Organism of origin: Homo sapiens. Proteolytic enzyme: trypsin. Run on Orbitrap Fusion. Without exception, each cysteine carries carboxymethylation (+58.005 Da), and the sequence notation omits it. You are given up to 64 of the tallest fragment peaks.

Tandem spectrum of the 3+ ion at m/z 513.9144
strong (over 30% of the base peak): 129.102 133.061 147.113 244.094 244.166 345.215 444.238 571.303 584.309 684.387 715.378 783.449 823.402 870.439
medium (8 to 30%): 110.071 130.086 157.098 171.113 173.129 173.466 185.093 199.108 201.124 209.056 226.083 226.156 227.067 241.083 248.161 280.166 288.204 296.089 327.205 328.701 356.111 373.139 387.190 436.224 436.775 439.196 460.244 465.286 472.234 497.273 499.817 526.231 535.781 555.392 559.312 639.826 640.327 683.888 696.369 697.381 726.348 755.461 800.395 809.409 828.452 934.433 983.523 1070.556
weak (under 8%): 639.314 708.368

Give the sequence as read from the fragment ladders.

A precursor at m/z 513.9144 with charge 3+ means a neutral mass of 1538.721 Da.

From the C-terminus, the y series, with water plus one proton (19.018) as its origin:
y1 147.113: +128.095 = K
y2 248.161: +101.048 = T
y3 345.215: +97.054 = P
y4 460.244: +115.029 = D
y5 559.312: +99.068 = V
y6 696.369: +137.057 = H
y8 870.439: +174.070 = a mass that would fit S + S
y9 983.523: +113.084 = L/I
y10 1070.556: +87.033 = S
From the final y ion to the full peptide (MH+): 469.17 = residues not identified by this step

The b-ion series, read from the N-terminus, with a start of 1.007 (one proton):
b2 244.094: +243.087 = a mass that would fit D + Q, or E + N, or G + W
b3 373.139: +129.045 = E

Joining the ladders at b 373.139 and y 1070.556: 97.04 = P

Reading, N- to C-terminus: <gap 243.087>EPSL<gap 174.070>HVDPTK (unresolved stretches are given as masses). L = Leu or Ile.

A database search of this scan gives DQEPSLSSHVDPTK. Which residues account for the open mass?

243.087 Da is DQ, whose residues add up to 243.086.
174.070 Da is SS, whose residues add up to 174.064.
Peptide mass: 1538.721 Da (calculated).

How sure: 99%
Identified fragments: 110.071 [immonium H], 129.102 [y1-H2O], 130.086 [y1-NH3], 147.113 [y1], 226.083 [b2-H2O], 227.067 [b2-NH3], 244.094 [b2], 248.161 [y2], 327.205 [y3-H2O], 345.215 [y3], 356.111 [b3-NH3], 373.139 [b3], 439.196 [SHVD internal], 460.244 [y4], 535.781 [y10^2], 559.312 [y5], 584.309 [y11^2], 639.826 [y12-H2O^2], 640.327 [y12-H2O^2 iso1], 696.369 [y6], 870.439 [y8], 983.523 [y9], 1070.556 [y10]